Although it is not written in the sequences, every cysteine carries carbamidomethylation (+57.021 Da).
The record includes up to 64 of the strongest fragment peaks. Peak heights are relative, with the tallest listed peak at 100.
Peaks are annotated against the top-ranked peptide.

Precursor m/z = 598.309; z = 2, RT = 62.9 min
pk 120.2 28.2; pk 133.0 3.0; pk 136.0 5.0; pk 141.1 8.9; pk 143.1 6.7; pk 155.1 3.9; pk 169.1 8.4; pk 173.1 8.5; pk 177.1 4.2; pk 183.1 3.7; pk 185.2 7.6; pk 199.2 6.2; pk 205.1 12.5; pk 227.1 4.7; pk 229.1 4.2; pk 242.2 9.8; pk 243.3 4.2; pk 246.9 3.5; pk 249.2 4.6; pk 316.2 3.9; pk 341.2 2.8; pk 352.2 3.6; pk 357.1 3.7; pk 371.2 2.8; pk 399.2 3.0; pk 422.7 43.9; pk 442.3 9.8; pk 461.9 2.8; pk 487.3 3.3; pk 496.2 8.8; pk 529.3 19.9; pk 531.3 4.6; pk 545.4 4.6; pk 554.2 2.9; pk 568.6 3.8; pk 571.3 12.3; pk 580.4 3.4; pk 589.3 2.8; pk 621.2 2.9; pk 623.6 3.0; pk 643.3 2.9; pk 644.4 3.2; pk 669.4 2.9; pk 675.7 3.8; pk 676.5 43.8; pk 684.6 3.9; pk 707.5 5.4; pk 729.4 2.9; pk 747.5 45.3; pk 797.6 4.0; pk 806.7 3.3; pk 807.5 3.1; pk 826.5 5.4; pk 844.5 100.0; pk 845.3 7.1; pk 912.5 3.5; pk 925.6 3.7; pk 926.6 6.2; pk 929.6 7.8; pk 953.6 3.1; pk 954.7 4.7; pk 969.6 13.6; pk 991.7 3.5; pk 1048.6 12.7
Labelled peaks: 844.5 y8; 747.5 y7; 422.7 y8++; 676.5 y6; 529.3 y5; 1048.6 y10; 205.1 b2; 442.3 y4; 496.2 y9++; 185.2 y1; 826.5 y8-H2O; 177.1 a2; 352.2 b3; 991.7 y9; 729.4 y7-H2O; 589.3 precursor-H2O++
Putative IDs:
* FGFPAFSGISR(+10.01) (prob. 0.99)
Modifications: a heavy SILAC label on R11
Molecular formula: C51[13C]6H80N10[15N]4O14
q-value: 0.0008
Taxon: Homo sapiens
Neutral mass: 1194.603 Da
Residues whose order the peaks leave open: G8-S10

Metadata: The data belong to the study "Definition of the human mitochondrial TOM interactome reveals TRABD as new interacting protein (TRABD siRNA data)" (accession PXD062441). Sample species: Homo sapiens. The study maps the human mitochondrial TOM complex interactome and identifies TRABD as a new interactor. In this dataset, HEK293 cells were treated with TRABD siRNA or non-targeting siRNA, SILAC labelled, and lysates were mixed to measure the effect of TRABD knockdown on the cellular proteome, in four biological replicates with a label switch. The protein sample was treated with trypsin for digestion. Instrument: Orbitrap Ascend (fragmentation by HCD). MS2 resolution: low (0.5 m/z tolerance).